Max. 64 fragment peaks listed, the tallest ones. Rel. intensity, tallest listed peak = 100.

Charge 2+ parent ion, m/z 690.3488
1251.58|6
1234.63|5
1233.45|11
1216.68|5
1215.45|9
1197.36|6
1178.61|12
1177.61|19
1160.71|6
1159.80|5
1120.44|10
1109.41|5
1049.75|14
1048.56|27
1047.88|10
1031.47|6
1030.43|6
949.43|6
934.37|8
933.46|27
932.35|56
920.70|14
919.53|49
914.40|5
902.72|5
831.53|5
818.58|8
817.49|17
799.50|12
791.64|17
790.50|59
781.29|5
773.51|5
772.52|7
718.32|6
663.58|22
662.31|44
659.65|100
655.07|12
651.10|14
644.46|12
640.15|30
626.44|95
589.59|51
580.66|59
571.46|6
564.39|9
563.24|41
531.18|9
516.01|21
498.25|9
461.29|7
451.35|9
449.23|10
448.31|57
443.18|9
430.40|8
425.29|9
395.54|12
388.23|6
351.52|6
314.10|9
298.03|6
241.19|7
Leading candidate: TTEEEKVDSTLK
ID confidence: 0.99
Other contenders: -
Mods: none | Formula: C57H98N14O25 | Explained intensity: 57% | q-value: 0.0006 | Protein match: Replication initiation factor RepA (repA, Q84BM6) | Species: Bacillus subtilis | Measured neutral mass: 1378.683 Da | Peptide ends: one end was not made by the enzyme | Order not fixed by the main ion series: S9-T10, L11-K12
Marked peaks: 448.31 (y4); 563.24 (y5); 662.31 (y6); 790.50 (y7); 919.53 (y8); 1048.56 (y9); 1177.61 (y10); 589.59 (y10++); 640.15 (y11++); 461.29 (b4); 718.32 (b6); 817.49 (b7); 932.35 (b8); 1120.44 (b10); 644.46 (y6-H2O); 772.52 (y7-H2O); 451.35 (y8-H2O++); 516.01 (y9-H2O++); 1160.71 (y10-NH3); 314.10 (b3-H2O); 443.18 (b4-H2O); 914.40 (b8-H2O); 449.23 (y4 M+1); 564.39 (y5 M+1); 791.64 (y7 M+1); 818.58 (b7 M+1); 920.70 (y8 M+1); 933.46 (b8 M+1); 1049.75 (y9 M+1); 1178.61 (y10 M+1)

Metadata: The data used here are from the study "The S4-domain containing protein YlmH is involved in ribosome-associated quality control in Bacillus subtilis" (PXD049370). This sample is of Bacillus subtilis subsp. subtilis str. 168 origin. Experimental condition: strain: 168; material: cells; medium: LB; extract: anti-FLAG affinity pull-down, in-gel tryptic digest. Protein digestion was performed with trypsin. The experiment used Q Exactive Plus as its mass spectrometer. Fragment m/z values are accurate only to about 0.5.